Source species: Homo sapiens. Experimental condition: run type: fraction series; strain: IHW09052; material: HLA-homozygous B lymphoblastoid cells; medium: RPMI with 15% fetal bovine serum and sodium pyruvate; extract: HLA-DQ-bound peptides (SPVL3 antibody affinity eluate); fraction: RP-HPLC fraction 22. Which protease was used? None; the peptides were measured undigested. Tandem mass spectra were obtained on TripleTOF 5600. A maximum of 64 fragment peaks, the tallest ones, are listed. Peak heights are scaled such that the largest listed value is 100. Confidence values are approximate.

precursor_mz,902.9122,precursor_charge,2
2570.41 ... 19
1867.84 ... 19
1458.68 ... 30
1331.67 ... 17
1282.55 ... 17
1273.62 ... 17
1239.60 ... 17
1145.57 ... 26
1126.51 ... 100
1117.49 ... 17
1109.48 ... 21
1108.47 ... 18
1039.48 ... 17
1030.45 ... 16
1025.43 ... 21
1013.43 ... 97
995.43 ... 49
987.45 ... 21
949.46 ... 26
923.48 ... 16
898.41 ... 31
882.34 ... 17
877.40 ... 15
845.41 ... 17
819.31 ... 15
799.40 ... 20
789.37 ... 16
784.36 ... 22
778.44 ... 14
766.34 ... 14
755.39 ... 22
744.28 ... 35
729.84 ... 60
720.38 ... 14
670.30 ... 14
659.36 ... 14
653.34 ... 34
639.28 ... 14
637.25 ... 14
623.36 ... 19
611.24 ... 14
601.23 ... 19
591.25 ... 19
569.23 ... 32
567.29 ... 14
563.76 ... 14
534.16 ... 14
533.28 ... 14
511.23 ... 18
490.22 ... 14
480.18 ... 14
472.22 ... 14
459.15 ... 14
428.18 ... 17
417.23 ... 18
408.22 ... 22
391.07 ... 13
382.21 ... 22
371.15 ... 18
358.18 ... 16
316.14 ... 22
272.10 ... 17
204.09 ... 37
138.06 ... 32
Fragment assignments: 358.18 (b3 +IPM[Oxidation]) | 472.22 (b4 +N) | 784.36 (b7 +PNT) | 898.41 (b8 +N) | 1013.43 (b9 +D) | 1126.51 (b10 +L) | 1458.68 (b13 +FNA) | 408.22 (b4-64) | 766.34 (b7-18) | 995.43 (b9-18) | 1109.48 (b10-17)
Top hit: IPM[Oxidation]NPNTNDLFNAVGDG (confidence 90%)
PTMs: oxidation on M3
Calculated monoisotopic mass: 1803.8098 Da
Precursor mass error: +0.0 ppm
Bonds covered: 7 of 16
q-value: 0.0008
From protein: Plastin-2 (LCP1, P13796)
Position in protein: 144-160
Taxon: Homo sapiens
Observed mass: 1803.810 Da